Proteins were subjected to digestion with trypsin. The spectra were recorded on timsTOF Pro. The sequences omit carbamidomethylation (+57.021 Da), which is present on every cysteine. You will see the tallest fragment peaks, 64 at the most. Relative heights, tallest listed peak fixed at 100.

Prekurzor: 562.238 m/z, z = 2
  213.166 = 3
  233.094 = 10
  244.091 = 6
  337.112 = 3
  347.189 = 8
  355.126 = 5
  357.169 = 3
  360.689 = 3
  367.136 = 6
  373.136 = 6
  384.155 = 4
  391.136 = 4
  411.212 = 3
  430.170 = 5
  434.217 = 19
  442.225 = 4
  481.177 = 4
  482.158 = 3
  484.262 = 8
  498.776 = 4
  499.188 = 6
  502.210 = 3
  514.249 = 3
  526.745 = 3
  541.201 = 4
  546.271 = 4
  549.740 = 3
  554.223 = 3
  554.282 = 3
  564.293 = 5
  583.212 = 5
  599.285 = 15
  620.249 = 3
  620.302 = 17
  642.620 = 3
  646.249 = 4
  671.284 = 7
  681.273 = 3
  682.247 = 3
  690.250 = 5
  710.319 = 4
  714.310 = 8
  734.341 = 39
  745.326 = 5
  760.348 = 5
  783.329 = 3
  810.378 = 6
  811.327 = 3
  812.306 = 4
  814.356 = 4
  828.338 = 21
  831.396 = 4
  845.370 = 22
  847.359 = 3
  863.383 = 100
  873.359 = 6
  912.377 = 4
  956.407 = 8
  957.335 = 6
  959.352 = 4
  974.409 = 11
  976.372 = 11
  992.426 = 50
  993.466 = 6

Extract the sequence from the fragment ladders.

The uncharged mass of the precursor at m/z 562.238 (2+) is 1122.461 Da.

Series: y; read from: C-terminus; start: water plus a proton (19.018):
y ion 347.189: +328.171 = a gap (residues unknown)
y ion 434.217: +87.028 = S
y ion 620.302: +186.085 = W
y ion 734.341: +114.039 = N
y ion 863.383: +129.042 = E
y ion 992.426: +129.043 = E
How far from the last y ion to MH+? 131.04 = M

These singly charged ions give only part of the sequence: MEENWS{328.171}.

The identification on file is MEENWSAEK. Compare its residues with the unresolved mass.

AEK accounts for the 328.171 gap (calc. 328.175).
Total: 1122.465 Da calculated, 1122.461 Da from the precursor.

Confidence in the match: high
Peak assignments: 233.094 a2, 244.091 int EN, 347.189 y3, 430.170 int ENW, 434.217 y4, 620.302 y5, 690.250 b5, 734.341 y6, 845.370 y7-H2O, 863.383 y7, 959.352 b8-H2O, 974.409 y8-H2O, 992.426 y8